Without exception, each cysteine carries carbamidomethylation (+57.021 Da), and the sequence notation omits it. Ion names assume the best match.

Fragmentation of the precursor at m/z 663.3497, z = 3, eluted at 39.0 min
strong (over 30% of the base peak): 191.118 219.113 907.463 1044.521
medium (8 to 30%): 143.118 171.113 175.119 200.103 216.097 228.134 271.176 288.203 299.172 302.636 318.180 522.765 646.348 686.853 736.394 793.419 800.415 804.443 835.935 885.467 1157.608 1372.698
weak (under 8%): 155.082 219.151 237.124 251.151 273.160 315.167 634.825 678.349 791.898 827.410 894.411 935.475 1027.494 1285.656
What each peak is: 143.118 = internal VA-CO; 171.113 = internal VA; 175.119 = y1; 191.118 = a2; 200.103 = internal AGA; 216.097 = internal SQ; 219.113 = b2; 228.134 = internal VAG; 251.151 = internal LH; 271.176 = y2-NH3; 288.203 = y2; 299.172 = internal VAGA; 315.167 = y5-NH3^2+; 318.180 = b3; 522.765 = y8^2+; 634.825 = y10-NH3^2+; 646.348 = y5; 686.853 = y11^2+; 736.394 = y12^2+; 791.898 = y14-NH3^2+; 793.419 = y6; 800.415 = y14^2+; 835.935 = y15^2+; 885.467 = y16^2+; 907.463 = y7; 1027.494 = y8-NH3; 1044.521 = y8; 1157.608 = y9; 1285.656 = y10; 1372.698 = y11
Call: AFVAGAVSQLHNFTQELR, probability 99%
Molecular formula: C89H138N26O26; Monoisotopic mass: 1987.0276 Da; Mass error: -0.1 ppm; Bond coverage: 13 of 17; Protein match: Sj ts4 protein (EmuJ_000393000, A0A068XWY5); Protein positions: 219-236; Species: Echinococcus multilocularis; Neutral mass: 1987.027 Da; Order not fixed by the main ion series: A1-F2, G5-A6, T14-E16

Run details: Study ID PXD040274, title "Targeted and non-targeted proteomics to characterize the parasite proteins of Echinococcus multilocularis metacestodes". Organism of origin: Echinococcus multilocularis. Sample conditions: material: metacestode vesicle tissue; method: nanoLC C18, Q Exactive, data-dependent label-free. Protease for the digest: trypsin. MS2 fragmentation method: HCD.